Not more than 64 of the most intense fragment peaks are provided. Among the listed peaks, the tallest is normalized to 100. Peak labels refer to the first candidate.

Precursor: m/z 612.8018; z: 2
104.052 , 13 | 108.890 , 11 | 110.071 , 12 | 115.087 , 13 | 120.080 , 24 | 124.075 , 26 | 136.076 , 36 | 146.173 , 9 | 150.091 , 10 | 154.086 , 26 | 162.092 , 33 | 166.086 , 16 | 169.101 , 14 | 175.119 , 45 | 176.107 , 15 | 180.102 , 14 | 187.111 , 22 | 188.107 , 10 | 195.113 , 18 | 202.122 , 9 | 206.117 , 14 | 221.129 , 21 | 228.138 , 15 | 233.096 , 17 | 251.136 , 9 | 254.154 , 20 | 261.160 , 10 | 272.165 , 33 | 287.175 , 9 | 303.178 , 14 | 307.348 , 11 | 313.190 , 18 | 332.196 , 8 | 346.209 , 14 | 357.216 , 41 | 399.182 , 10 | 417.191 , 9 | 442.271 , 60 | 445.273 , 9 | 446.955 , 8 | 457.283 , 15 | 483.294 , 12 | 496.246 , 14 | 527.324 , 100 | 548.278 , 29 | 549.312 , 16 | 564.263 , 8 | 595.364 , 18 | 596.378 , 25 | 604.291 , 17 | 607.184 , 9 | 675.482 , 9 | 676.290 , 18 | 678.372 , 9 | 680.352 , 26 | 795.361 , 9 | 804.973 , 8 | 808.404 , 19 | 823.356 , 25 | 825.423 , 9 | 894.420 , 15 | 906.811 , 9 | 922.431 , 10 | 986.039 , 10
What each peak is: immonium M (104.052), immonium F (120.080), y1 (175.119), a2 (233.096), y2 (303.178), b3-18 (399.182), b3 (417.191), y8^2 (548.278), y4 (549.312), parent-17^2 (604.291), b5 (676.290), y5 (680.352), a6 (795.361), y6 (808.404), b6 (823.356), b7 (922.431)
Rank 1: EMRQMFVQR
Chance of being right: 99%
Modified residues: none
Calculated mass: 1223.5903 Da
Mass error: -1.0 ppm
Matched intensity: 26%
Cleavages seen: 7 of 8
Protein match: Septin-6 (SEPTIN6, Q14141)
Residues: 341-349
Protein's organism: Homo sapiens
Neutral mass: 1223.589 Da
Order not shown by the fragments: M2-R3

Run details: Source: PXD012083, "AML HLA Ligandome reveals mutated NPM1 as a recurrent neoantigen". Sampled organism(s): Homo sapiens. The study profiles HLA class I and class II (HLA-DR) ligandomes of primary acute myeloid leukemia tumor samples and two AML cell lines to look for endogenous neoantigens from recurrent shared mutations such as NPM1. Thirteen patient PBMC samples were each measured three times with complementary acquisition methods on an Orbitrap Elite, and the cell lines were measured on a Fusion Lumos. Experimental condition: material: peripheral blood mononuclear cells; clinical group: acute myeloid leukemia; extract: HLA-bound peptides (immunoprecipitation). The experiment did not involve protease digestion of the sample. Method used for fragmentation: HCD.